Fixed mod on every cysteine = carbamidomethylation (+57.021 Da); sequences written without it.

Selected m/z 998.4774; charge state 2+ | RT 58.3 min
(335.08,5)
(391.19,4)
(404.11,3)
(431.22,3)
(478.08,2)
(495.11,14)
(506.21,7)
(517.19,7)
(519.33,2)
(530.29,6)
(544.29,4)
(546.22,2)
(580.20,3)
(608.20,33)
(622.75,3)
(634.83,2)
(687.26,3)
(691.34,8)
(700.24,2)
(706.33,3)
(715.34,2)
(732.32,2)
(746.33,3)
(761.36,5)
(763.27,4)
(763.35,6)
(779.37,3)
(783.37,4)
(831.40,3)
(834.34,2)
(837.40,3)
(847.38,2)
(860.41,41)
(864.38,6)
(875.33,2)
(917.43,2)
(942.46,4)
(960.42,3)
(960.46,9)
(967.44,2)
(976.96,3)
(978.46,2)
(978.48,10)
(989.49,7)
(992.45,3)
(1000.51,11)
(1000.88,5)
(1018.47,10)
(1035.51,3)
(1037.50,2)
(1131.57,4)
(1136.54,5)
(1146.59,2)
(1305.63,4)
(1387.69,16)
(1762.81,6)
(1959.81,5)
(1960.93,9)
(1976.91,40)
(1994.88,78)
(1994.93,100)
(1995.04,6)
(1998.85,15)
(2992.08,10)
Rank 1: TITDIM(+15.99)SSLGTPGTVDDTR (prob. 75%); else TITDIM(+15.99)SSIGTPGTVDDTR (prob. 20%)
The sequence fits with Ile and with Leu.
Neutral mass: 1994.940 Da
Marked peaks, assuming the first: 391.19 [y3], 431.22 [b4], 506.21 [y4], 544.29 [b5], 691.34 [b6], 706.33 [y6], 746.33 [y7-17], 763.35 [y7], 783.37 [y15(2+)], 847.38 [b8-18], 860.41 [y8], 960.46 [b9-18], 978.48 [b9], 989.49 [prec-18(2+)], 1018.47 [y10], 1035.51 [b10], 1131.57 [y11], 1136.54 [b11], 1305.63 [y13]

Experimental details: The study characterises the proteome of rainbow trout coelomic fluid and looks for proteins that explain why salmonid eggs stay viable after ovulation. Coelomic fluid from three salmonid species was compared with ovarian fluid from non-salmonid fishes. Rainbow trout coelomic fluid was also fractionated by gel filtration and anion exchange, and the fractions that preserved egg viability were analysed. Digested with trypsin. Data were collected on timsTOF Pro.